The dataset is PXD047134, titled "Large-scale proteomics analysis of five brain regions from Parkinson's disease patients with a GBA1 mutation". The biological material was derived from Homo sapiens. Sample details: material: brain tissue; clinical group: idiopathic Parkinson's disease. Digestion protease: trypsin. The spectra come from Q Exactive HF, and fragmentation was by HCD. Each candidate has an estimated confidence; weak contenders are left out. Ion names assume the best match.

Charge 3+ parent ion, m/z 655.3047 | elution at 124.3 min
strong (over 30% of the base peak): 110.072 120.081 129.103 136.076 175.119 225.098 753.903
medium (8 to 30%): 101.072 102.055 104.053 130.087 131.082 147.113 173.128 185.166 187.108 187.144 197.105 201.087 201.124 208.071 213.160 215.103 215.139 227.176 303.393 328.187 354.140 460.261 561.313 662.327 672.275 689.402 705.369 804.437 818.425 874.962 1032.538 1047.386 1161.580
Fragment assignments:
175.119	y1
460.261	y3
561.313	y4
689.402	y5
804.437	y6
1032.538	y8
1161.580	y9
225.098	b2
354.140	b3
672.275	b6
1047.386	b9
197.105	a2
102.055	imm(E)
104.053	imm(M)
110.072	imm(H)
120.081	imm(F)
ID: SHENGFMEDLDKTWVR (99%)
Formula: C85H126N24O28S; Theoretical neutral mass: 1962.8894 Da; Precursor error: +1.5 ppm; Share of listed intensity explained: 46%; Cleavages seen: 11 of 15; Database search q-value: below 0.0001; From protein: Glutamate receptor ionotropic, NMDA 1 (GRIN1, Q05586); Position in protein: 779-794; Taxon: Homo sapiens; Measured neutral mass: 1962.892 Da